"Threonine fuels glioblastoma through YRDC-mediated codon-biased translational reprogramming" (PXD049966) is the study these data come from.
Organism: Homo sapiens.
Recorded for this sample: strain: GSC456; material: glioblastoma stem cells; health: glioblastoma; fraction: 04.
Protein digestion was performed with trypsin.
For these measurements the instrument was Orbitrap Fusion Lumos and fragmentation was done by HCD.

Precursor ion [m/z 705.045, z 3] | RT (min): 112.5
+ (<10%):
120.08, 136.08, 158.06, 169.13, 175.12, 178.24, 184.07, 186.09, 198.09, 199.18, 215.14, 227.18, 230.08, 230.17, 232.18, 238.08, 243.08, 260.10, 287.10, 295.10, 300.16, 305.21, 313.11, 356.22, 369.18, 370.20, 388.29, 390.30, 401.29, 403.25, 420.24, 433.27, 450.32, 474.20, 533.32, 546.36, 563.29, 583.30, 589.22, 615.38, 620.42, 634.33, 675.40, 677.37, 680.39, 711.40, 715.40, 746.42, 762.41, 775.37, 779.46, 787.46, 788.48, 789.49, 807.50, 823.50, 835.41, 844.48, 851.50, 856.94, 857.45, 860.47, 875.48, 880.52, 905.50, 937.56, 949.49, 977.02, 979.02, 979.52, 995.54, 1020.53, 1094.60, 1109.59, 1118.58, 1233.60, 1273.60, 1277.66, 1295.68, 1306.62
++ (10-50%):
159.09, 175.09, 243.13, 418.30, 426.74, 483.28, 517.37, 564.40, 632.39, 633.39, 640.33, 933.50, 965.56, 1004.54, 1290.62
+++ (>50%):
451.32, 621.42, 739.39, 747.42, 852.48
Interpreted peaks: 451.32 is y1 +K(+304.21), 564.40 is y2 +L, 621.42 is y3 +G, 823.50 is y4 +W(+15.99), 880.52 is y5 +G, 995.54 is y6 +D, 1109.59 is y7 +N, 418.30 is b1 +(+304.21)-I, 517.37 is b2 +V, 632.39 is b3 +D, 747.42 is b4 +D, 933.50 is b5 +W, 1004.54 is b6 +A, 1118.58 is b7 +N, 1233.60 is b8 +D, 1290.62 is b9 +G, 1273.60 is b9-NH3, 390.30 is a1, 905.50 is a5, 287.10 is int(NDG), 159.09 is imm W, 305.21 is whole tag
Top candidate: (+304.21)-IVDDWANDGW(+15.99)GLK(+304.21) (favoured)
Measured neutral mass: 2112.113 Da